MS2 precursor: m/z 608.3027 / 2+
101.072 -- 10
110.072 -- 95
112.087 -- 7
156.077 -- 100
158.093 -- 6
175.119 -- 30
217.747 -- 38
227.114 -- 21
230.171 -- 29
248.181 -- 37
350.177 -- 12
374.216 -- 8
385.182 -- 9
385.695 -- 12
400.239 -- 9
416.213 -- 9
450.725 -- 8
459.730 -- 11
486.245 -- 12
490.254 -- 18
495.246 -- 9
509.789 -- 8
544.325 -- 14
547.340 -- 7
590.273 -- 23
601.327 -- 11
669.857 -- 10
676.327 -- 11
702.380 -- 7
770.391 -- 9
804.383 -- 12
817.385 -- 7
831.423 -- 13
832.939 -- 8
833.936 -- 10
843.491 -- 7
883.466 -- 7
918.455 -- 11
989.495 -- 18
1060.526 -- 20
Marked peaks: 156.077 y(1); 110.072 imm. H; 230.171 tag ion; 227.114 y(2); 1060.526 b(8); 989.495 b(7); 831.423 b(5); 486.245 b(7)-H2O(2+); 459.730 b(6)(2+); 918.455 b(6); 495.246 b(7)(2+); 416.213 b(5)(2+); 385.182 y(4); 450.725 b(6)-H2O(2+); 702.380 b(4)
Match: [TMT6plex]-FSTHESAAH (prob. 95%)
Matched intensity: 53%; Backbone bonds with an ion: 5 of 8; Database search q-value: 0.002; Species: Rattus norvegicus; Measured neutral mass: 1214.591 Da; Specificity: one end was not made by the enzyme; Order not shown by the fragments: F1-H4

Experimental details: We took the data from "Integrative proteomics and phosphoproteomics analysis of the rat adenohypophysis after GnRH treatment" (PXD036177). Organism: Rattus norvegicus. Recorded for this sample: material: adenohypophysis; multiplexed conditions: negative control and GnRH (gonadorelin) treated. Proteins were digested with trypsin. The instrument was Q Exactive HF, and the fragmentation method was HCD.